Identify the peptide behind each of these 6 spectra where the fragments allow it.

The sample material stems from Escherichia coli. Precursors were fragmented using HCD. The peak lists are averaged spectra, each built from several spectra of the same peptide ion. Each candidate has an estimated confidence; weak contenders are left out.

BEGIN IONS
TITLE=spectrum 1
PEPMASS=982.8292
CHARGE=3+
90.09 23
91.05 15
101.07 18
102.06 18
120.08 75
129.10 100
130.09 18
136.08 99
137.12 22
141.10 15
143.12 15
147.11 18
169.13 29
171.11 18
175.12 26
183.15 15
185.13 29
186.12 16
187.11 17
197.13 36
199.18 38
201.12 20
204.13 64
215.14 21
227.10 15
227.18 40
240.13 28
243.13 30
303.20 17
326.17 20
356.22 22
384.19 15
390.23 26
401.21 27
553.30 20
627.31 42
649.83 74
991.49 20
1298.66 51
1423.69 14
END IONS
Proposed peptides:
1. [+71.0371]-VGESLDRTAIADIEKGLEDFYYSVGK | weak, 60%
2. none of these | weak, 40%
Peak assignments: {"102.06": "imm E", "120.08": "imm F", "129.10": "y1-H2O", "130.09": "y1-NH3", "136.08": "imm Y", "143.12": "a1", "147.11": "y1", "171.11": "b1", "186.12": "y2-H2O", "187.11": "y2-NH3", "204.13": "y2", "303.20": "y3", "390.23": "y4", "553.30": "y5"}

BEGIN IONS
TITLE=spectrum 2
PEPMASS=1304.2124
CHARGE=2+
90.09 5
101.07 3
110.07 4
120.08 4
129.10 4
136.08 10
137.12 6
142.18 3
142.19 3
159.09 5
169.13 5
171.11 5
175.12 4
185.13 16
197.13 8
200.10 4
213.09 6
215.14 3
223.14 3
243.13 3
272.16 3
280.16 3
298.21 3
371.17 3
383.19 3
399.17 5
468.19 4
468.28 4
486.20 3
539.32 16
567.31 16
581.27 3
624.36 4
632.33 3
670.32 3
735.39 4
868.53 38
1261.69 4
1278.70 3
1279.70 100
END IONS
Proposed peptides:
1. VAEM[+57.0215]LAPVLTGND[+57.0215]LILVQGAGNIGK | very weak, 25%
2. VAE[+57.0215]M[+57.0215]LAPVLTGNDLILVQGAGNIGK | very weak, 20%
3. none of these | weak, 55%
The peaks do not settle the modification site.
Peak assignments, assuming the first: {"101.07": "imm Q", "129.10": "y1-H2O", "171.11": "b2", "272.16": "a3"}

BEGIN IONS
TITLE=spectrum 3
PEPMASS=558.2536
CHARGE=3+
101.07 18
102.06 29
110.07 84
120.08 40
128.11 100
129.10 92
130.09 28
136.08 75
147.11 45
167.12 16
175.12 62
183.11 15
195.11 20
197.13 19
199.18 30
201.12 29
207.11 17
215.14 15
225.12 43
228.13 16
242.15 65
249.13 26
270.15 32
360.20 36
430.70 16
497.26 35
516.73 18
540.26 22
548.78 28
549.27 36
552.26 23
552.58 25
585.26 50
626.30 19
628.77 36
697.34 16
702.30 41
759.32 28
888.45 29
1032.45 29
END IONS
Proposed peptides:
1. [+42.0106]-LNFSHGDYAEHGQR | very strong, 99%
PTMs: acetylation on the N-terminus
Bonds covered: 11 of 13
Protein match: Pyruvate kinase I (pykF, P0AD61)
Peak assignments: {"101.07": "imm Q", "102.06": "imm E", "110.07": "imm H", "120.08": "imm F", "128.11": "a1", "136.08": "imm Y", "175.12": "y1", "242.15": "a2", "249.13": "y4 2+", "270.15": "b2", "360.20": "y3", "430.70": "y7 2+", "497.26": "y4", "516.73": "y9 2+", "552.58": "prec-NH3 3+", "585.26": "y10 2+", "626.30": "y5", "628.77": "y11 2+", "697.34": "y6", "702.30": "y12 2+", "759.32": "y13 2+", "1032.45": "y9"}

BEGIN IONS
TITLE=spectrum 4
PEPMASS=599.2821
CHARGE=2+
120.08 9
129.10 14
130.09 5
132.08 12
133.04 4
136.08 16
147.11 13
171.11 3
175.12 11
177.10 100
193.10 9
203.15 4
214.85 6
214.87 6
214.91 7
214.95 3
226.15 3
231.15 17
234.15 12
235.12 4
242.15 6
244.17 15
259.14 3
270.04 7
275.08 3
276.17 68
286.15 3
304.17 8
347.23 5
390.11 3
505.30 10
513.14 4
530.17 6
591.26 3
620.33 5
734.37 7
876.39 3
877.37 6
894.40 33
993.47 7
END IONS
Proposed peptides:
1. [+57.0215]-FVC[+57.0215]NDGTISK | very strong, 99%
PTMs: carbamidomethylation on the N-terminus and carbamidomethylation on C3
Bonds covered: 8 of 9
Peak assignments: {"120.08": "imm F", "129.10": "y1-H2O", "130.09": "y1-NH3", "133.04": "imm C(cam)", "147.11": "y1", "177.10": "a1", "234.15": "y2", "275.08": "internal C[+57.0215]N", "276.17": "a2", "304.17": "b2", "347.23": "y3", "390.11": "internal C[+57.0215]ND", "505.30": "y5", "620.33": "y6", "734.37": "y7", "876.39": "y8-H2O", "877.37": "y8-NH3", "894.40": "y8", "993.47": "y9"}

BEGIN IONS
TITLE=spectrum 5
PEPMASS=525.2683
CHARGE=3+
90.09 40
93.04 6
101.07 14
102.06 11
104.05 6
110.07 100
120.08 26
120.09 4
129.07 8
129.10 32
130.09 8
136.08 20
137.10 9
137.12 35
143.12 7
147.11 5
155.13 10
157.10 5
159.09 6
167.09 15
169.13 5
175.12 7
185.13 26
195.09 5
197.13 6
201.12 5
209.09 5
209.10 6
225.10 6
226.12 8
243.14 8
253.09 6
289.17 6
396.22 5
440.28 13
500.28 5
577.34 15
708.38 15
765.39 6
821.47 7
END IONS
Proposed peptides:
1. LN[+0.9840]HSATHLMHAALR[+0.9840] | weak, 60%
2. none of these | weak, 40%
Peak assignments: {"104.05": "imm M", "110.07": "imm H", "201.12": "a2"}

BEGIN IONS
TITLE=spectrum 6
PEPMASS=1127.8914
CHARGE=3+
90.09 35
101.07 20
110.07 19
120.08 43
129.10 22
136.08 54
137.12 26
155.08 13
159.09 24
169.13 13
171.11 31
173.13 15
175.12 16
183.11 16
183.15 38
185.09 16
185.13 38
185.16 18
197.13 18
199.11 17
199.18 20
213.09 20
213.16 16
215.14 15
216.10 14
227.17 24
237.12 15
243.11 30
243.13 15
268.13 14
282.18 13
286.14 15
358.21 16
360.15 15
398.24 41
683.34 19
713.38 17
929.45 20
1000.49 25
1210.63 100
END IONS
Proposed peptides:
1. SPTYWNNAK[+43.9898]TVINQVTYLPIASEVTDVNR[+43.9898] | weak, 55%
2. VISLTNENGSHSVFSYDALDRLVQQGGFDGR | very weak, 5%
3. none of these | weak, 40%
More than one peptide fits the precursor and some of the fragments.
Peak assignments, assuming the first: {"101.07": "imm Q", "136.08": "imm Y", "159.09": "imm W", "185.09": "b2", "268.13": "b3-H2O", "286.14": "b3"}